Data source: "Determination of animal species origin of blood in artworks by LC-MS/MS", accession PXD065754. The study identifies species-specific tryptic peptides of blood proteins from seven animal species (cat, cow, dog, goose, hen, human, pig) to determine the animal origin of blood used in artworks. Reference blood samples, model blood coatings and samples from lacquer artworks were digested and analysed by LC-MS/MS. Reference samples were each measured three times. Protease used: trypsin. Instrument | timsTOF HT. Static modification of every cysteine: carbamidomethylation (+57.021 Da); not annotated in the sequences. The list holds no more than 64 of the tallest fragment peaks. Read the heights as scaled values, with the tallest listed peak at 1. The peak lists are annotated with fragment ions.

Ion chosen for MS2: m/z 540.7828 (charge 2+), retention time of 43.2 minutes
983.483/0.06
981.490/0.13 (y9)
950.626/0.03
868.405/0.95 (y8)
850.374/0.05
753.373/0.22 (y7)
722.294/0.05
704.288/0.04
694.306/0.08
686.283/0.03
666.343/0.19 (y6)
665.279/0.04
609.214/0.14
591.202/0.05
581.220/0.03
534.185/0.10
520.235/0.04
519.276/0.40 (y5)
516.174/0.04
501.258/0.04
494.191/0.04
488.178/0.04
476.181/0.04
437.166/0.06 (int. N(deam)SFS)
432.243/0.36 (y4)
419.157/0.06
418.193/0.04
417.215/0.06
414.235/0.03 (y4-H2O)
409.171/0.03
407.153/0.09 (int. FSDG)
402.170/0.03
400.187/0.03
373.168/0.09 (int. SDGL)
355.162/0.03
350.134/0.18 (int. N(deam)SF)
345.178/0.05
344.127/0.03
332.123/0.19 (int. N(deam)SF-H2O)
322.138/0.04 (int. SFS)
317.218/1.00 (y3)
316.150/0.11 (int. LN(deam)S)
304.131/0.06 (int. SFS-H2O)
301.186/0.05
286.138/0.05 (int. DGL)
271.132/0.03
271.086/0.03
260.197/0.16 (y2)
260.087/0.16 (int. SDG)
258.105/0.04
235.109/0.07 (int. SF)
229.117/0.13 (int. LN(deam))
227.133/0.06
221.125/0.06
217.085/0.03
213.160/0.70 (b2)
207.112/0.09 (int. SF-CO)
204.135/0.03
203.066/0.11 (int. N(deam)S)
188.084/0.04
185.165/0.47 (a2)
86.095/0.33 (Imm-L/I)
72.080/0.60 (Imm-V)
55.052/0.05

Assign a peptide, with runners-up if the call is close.
* VLN(deam)SFSDGLK - 0.99

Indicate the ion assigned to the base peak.
The ion y3 accounts for m/z 317.218: the last 3 residues (GLK), charge 1+.

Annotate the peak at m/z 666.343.
The ion observed at m/z 666.343 is y6. It represents the last 6 residues (FSDGLK), charge 1+.

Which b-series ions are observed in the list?
b2.